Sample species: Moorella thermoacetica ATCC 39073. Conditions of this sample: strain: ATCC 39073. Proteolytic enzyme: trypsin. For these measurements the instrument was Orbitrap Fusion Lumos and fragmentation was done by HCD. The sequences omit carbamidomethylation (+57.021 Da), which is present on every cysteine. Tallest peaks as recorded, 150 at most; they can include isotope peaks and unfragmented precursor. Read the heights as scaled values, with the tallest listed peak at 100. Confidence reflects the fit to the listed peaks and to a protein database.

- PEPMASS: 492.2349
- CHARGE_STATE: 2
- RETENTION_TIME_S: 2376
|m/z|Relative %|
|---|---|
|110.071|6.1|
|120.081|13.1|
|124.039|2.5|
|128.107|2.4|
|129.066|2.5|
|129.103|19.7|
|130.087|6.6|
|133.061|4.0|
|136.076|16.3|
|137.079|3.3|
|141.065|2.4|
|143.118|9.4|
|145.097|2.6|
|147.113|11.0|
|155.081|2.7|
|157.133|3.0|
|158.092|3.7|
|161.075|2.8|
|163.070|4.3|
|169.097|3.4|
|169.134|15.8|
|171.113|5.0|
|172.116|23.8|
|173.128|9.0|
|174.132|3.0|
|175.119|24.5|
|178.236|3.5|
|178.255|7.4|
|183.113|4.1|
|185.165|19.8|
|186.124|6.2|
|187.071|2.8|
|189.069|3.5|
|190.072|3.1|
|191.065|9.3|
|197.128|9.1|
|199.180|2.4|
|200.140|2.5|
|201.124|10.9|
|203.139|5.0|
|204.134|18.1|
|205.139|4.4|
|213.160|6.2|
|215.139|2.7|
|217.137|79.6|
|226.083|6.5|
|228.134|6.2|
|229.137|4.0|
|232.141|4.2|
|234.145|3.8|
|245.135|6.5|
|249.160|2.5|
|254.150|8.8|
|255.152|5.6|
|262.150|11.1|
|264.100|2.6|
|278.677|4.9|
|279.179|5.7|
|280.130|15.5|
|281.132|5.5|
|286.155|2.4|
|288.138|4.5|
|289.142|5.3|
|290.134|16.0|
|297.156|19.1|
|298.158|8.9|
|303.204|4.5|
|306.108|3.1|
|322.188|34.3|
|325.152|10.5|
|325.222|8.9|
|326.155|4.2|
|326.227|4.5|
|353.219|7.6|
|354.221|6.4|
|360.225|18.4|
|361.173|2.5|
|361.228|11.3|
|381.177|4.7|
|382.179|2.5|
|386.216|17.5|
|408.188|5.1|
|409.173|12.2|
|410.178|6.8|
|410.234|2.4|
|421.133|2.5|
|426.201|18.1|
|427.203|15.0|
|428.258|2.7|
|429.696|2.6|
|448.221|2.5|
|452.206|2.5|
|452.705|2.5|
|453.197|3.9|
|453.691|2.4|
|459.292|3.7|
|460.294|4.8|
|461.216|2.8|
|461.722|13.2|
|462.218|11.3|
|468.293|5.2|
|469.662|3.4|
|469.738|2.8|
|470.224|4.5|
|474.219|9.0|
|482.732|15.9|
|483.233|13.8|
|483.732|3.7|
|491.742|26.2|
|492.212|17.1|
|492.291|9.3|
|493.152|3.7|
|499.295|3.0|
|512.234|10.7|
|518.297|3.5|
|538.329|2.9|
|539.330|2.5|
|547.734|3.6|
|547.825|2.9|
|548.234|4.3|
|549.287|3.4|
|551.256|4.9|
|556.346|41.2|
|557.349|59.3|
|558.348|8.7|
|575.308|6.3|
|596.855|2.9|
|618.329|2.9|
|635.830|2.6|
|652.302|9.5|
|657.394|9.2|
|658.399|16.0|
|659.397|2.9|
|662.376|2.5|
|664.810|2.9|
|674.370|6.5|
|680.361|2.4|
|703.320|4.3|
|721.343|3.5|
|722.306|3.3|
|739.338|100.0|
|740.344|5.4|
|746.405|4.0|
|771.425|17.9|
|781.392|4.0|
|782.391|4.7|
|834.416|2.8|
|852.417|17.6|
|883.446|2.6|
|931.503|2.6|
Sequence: MISTNDFR
Confidence: 0.99
Modified residues: none
Monoisotopic mass: 982.4542 Da
Backbone bonds with an ion: 6 of 7
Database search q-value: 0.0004
Ion assignments:
ion	m/z
imm(F)	120.08
y1-NH3	158.09
y1	175.12
a2	217.14
b2	245.14
y2	322.19
y6-H2O^2	361.17
y4	551.26
y5	652.30
y6-NH3	722.31
y6	739.34
y6 M+1	740.34
y7-H2O	834.42
y7	852.42